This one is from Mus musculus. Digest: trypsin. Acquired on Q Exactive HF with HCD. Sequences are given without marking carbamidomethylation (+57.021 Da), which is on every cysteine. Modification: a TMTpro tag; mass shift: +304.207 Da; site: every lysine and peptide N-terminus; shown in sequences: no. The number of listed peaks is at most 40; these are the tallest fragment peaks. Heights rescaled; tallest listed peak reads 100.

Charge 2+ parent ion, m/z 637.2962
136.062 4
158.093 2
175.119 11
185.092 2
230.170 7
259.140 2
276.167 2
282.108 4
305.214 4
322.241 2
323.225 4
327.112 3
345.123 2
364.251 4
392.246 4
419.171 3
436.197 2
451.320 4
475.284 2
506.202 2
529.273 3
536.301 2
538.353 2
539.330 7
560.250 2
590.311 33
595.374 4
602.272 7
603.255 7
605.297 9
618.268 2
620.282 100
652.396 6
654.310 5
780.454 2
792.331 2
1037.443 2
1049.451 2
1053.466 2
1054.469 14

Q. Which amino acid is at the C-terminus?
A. Arginine, written R.

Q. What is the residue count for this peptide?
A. Residue count: 8.

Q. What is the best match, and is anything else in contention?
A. SM[+15.9949]DPSCTR (confidence 0.99)

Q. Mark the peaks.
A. 175.119 y1 | 276.167 y2 | 436.197 y3 | 620.282 y5 | 392.246 b1 | 654.310 b3 | 158.093 y1-NH3 | 259.140 y2-NH3 | 419.171 y3-NH3 | 506.202 y4-NH3 | 602.272 y5-H2O | 603.255 y5-NH3 | 475.284 b2-CH4SO | 590.311 b3-CH4SO | 364.251 a1 | 605.297 parent-CH4SO²⁺ | 185.092 PS internal | 327.112 PSC-H2O internal | 345.123 PSC internal | 305.214 intact tag

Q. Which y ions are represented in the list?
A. y1, y2, y3 and y5.

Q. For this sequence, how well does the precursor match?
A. Error in ppm: +1.2 (calculated m/z 637.2954).

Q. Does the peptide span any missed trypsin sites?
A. No missed sites.